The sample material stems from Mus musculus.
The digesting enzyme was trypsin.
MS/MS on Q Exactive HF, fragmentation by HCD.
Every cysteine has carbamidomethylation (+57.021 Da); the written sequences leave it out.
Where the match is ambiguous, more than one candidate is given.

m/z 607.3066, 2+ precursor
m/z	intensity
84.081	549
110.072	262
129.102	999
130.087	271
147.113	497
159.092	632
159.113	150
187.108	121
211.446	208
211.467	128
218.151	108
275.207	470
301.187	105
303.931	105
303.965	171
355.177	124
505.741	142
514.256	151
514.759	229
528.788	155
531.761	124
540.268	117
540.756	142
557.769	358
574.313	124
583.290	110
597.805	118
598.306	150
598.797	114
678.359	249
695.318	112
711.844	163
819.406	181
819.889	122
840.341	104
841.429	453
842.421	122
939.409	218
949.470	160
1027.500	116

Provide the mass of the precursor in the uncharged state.
1212.599 Da, the result of (m/z minus 1.00728) times 2.

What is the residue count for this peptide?
9 residues long.

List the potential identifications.
VSWYCKDKK
Probability: 99%

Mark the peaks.
immonium K-NH3 84.08, y1-H2O 129.10, y1-NH3 130.09, y1 147.11, immonium W 159.09, a2 159.11, b2 187.11, y2 275.21, b3-H2O 355.18, y7-NH3^2 505.74, y7^2 514.26, y8^2 557.77, prec-H2O^2 598.31, prec-NH3^2 598.80, y5 678.36, y6 841.43, b7 939.41, y7 1027.50

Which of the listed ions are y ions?
y1, y2, y5, y6, y7 and y8.

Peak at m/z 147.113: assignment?
m/z 147.113 is identified as y1, representing the last residue (K), charge 1+.

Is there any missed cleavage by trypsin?
Uncut after K6 and K8; total 2.